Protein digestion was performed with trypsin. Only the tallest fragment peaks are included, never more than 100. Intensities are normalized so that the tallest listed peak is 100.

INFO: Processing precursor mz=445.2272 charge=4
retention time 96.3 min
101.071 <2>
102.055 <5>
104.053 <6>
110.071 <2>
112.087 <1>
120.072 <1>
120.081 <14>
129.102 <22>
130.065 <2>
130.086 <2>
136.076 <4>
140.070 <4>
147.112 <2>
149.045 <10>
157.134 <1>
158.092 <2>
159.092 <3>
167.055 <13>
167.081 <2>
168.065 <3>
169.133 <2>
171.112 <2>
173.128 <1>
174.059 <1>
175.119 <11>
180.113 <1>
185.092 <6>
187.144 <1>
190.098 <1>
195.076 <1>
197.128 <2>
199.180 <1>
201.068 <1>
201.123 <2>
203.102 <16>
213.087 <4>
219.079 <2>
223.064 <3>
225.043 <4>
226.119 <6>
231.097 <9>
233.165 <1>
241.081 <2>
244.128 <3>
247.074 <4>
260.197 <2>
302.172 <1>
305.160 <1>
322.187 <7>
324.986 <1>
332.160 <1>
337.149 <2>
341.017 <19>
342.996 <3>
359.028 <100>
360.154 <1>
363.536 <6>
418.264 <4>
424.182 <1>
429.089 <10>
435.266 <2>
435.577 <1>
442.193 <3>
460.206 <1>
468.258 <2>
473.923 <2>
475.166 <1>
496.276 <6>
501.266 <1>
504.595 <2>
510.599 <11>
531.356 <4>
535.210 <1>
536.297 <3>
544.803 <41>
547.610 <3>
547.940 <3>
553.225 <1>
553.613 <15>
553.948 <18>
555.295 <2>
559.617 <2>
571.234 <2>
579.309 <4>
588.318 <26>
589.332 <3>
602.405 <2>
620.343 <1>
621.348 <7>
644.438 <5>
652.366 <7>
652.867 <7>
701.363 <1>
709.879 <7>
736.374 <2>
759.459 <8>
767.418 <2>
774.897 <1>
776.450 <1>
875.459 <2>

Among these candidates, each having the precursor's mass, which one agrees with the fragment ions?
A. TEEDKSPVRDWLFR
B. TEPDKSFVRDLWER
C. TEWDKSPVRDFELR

Answer: A, TEEDKSPVRDWLFR. The b and y ions that match come to 13 for A, 3 for B and 3 for C.

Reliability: confident, 99%
Annotation:
- immonium E, 102.055
- immonium R-NH3, 112.087
- immonium F, 120.081
- y1-NH3, 158.092
- immonium W, 159.092
- y1, 175.119
- a2, 203.102
- b2-H2O, 213.087
- b2, 231.097
- y2-NH3, 305.160
- y2, 322.187
- y8+++, 363.536
- internal-EDKS, 460.206
- internal-PVRD, 468.258
- b4, 475.166
- y7++, 496.276
- y8++, 544.803
- y13+++, 559.617
- y9-H2O++, 579.309
- y9++, 588.318
- y4, 621.348
- y10++, 652.366
- y10++ 13C, 652.867
- y11-NH3++, 701.363
- y11++, 709.879
- y5, 736.374
- internal-PVRDWL, 767.418
- y6-NH3, 875.459